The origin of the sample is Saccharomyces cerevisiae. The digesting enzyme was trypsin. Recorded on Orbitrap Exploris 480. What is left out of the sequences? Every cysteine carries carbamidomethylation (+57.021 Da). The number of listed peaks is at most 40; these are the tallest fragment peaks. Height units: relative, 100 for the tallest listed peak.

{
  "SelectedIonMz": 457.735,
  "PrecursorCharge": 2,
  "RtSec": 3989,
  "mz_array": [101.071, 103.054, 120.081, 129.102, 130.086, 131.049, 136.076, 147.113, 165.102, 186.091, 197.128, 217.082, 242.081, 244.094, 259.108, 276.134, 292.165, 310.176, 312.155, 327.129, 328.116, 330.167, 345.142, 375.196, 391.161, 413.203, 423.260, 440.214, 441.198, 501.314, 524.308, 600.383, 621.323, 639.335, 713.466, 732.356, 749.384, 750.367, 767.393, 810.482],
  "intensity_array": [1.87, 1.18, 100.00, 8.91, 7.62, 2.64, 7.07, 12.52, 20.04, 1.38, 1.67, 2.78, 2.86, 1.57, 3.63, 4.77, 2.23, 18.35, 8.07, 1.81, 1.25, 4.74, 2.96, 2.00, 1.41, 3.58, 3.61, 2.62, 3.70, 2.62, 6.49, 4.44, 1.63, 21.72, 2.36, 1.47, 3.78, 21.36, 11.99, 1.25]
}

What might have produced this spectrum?
FQDTLYK
How sure: almost certain, 99%

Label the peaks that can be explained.
imm(Q): 101.07
imm(F): 120.08
y1-H2O: 129.10
y1-NH3: 130.09
imm(Y): 136.08
y1: 147.11
internal DT: 217.08
internal QD: 244.09
b2-NH3: 259.11
b2: 276.13
y2-H2O: 292.17
y2: 310.18
internal DTL-H2O: 312.16
internal QDT-H2O: 327.13
internal DTL: 330.17
internal QDT: 345.14
y6-H2O^2: 375.20
b3: 391.16
y3: 423.26
y4: 524.31
y5-H2O: 621.32
y5: 639.34
y6-H2O: 749.38
y6-NH3: 750.37
y6: 767.39

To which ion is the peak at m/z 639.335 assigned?
m/z 639.335 is due to y5, that is, the last 5 residues (DTLYK), charge 1+.

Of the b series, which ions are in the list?
b2 and b3.

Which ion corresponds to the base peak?
The ion imm(F) gives the peak at m/z 120.081; it corresponds to the immonium ion of phenylalanine.